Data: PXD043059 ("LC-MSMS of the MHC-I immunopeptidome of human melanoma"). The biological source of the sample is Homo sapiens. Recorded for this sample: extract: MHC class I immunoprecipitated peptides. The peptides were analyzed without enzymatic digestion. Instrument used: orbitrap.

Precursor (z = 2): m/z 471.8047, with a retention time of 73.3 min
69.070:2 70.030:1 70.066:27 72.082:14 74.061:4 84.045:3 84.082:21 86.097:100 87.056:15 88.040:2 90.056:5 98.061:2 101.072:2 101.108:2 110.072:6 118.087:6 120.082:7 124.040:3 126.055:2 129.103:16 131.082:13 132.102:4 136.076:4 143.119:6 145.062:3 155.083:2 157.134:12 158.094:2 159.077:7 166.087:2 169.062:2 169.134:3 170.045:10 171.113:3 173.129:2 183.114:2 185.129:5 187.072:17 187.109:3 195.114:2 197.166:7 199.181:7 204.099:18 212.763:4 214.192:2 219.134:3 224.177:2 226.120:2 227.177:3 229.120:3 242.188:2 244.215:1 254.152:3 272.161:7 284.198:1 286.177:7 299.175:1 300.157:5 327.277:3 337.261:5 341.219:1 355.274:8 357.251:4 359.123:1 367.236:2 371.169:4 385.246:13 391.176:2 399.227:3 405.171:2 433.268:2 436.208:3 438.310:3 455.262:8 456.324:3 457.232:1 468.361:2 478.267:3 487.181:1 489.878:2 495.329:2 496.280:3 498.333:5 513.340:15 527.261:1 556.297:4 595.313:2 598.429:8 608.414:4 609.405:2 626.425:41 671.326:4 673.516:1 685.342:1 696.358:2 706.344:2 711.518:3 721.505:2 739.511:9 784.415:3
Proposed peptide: KLITGLLNA - 99%
Formula: C43H79N11O12; Intensity explained: 60%; Bond coverage: 7 of 8; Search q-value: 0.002; From protein: TOG array regulator of axonemal microtubules protein 1 (TOGARAM1, Q9Y4F4); Residues: 1492-1500
Peak assignments:
90.056,y1
204.099,y2
242.188,b2
355.274,b3
456.324,b4
513.340,b5
626.425,b6
739.511,b7
187.072,y2-NH3
299.175,y3-H2O
300.157,y3-NH3
224.177,b2-H2O
337.261,b3-H2O
438.310,b4-H2O
495.329,b5-H2O
608.414,b6-H2O
609.405,b6-NH3
721.505,b7-H2O
101.108,a1
214.192,a2
327.277,a3
598.429,a6
711.518,a7
131.082,internal TG-CO
143.119,internal GL-CO
159.077,internal TG
171.113,internal GL
199.181,internal LI-CO
227.177,internal LI
254.152,internal ITG-H2O
272.161,internal ITG
284.198,internal GLL
341.219,internal LLN
385.246,internal LITG
74.061,imm. T
84.082,imm. K-NH3
86.097,imm. L/I
87.056,imm. N